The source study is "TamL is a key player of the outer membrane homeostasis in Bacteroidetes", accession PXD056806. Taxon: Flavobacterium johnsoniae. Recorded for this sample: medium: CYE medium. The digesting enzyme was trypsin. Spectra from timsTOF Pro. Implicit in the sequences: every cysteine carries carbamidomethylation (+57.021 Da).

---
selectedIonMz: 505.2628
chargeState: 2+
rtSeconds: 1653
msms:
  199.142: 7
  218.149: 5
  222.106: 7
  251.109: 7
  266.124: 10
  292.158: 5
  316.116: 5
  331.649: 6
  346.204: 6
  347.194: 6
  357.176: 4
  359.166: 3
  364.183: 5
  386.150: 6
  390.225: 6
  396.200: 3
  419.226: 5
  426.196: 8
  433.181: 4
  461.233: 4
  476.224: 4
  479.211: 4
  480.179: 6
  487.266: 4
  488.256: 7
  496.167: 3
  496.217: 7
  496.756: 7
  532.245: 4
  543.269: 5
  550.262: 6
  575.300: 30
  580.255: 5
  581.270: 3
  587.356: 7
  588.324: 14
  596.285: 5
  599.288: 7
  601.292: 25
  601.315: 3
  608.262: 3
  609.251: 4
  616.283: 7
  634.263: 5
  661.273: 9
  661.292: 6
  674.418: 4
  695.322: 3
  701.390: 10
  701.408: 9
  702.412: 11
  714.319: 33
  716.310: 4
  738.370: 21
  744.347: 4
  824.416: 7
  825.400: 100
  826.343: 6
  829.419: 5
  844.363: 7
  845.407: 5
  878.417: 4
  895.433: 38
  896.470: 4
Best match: LASYIDQ[Deamidated]AK
Reliability: 90%
Explained intensity: 32% | Bonds covered: 5 of 8 | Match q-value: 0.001
Assignments: 218.149 = y2+ +AK, 347.194 = y3+ +Q[Deamidated], 575.300 = y5+ +ID, 738.370 = y6+ +Y, 825.400 = y7+ +S, 878.417 = y8-H2O+, 845.407 = b8-H2O+, 496.756 = parent-NH3++, 316.116 = int DQ[Deamidated]A, 479.211 = int SYID